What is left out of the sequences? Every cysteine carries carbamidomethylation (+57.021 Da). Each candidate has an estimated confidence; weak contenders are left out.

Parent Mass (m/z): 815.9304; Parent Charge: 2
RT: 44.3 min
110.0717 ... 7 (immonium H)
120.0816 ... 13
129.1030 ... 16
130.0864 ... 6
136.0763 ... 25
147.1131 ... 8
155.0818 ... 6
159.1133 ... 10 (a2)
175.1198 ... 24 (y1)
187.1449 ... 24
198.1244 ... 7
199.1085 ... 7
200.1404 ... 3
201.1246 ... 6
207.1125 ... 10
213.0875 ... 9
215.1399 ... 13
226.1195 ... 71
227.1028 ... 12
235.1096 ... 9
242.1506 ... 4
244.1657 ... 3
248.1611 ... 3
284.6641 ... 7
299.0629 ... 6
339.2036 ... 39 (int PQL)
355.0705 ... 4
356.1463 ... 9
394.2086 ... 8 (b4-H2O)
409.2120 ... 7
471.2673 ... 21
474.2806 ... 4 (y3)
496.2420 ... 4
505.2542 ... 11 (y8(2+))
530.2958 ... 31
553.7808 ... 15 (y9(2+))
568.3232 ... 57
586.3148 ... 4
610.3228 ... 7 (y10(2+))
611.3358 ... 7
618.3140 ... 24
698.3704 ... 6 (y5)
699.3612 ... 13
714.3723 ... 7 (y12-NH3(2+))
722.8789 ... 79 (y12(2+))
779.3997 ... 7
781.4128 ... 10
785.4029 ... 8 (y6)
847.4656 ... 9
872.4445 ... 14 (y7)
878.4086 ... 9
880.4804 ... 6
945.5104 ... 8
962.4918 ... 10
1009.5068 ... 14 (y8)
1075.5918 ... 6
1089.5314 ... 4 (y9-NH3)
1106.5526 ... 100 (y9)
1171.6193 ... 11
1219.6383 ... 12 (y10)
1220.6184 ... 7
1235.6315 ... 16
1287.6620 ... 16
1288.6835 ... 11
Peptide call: SVPQLPHSSSHWLR, probability 99%
Modifications: none
Cleavages seen: 9 of 13
Protein: Melanocyte protein PMEL (PMEL, P40967)
Location: 626-639
Measured neutral mass: 1629.846 Da
Stretches of unproven order: S1-V2, P3-Q4, S10-H11, W12-L13

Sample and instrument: Origin (species): Homo sapiens. Fragmentation method: HCD.